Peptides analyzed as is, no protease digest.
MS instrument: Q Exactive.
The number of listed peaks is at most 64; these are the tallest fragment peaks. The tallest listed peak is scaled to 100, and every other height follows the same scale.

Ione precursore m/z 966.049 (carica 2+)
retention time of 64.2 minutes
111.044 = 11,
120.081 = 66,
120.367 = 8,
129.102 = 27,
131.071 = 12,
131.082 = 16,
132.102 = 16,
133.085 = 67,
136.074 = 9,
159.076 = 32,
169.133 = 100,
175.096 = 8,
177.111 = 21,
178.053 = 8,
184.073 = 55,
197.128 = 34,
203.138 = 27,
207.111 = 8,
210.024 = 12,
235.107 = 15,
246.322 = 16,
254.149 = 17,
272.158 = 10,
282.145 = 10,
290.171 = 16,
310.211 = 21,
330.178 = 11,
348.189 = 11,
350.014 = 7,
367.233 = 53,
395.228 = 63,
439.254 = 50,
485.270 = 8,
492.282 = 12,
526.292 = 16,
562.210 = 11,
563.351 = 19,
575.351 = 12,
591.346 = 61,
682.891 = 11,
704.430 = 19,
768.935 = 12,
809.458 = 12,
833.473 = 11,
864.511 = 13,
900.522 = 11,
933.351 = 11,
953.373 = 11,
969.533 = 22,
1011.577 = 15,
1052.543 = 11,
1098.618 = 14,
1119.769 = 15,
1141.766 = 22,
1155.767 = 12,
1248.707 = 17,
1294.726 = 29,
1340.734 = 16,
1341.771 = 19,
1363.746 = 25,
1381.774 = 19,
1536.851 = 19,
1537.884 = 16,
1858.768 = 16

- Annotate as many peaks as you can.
  - 120.08: F immonium
- 132.10: y1
- 203.14: y2
- 254.15: a3
- 272.16: y3-H2O
- 282.15: b3
- 290.17: y3
- 310.21: int(LPV)
- 330.18: int(SFL-H2O)
- 348.19: int(SFL)
- 367.23: a4
- 395.23: b4
- 439.25: int(PVLE)
- 492.28: b5
- 563.35: a6
- 591.35: b6
- 704.43: b7
- 768.94: y14(2+)
- 833.47: b8
- 864.51: y8
- 1011.58: y9
- 1098.62: y10
- 1294.73: b12
- 1340.73: y12
- 1363.75: b13-H2O
- 1381.77: b13
- 1536.85: y14

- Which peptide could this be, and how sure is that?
  [Gln->pyro-Glu]-QGLLPVLESFKVSFLSAL
How sure: 99%

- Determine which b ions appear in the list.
  b3, b4, b5, b6, b7, b8, b12 and b13.

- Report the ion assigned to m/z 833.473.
  m/z 833.473: b8, the first 8 residues (QGLLPVLE), charge 1+.

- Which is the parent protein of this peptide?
  Apolipoprotein A-I (APOA1, P02647), residues 240 to 257.

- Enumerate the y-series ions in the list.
  y1, y2, y3, y8, y9, y10, y12 and y14.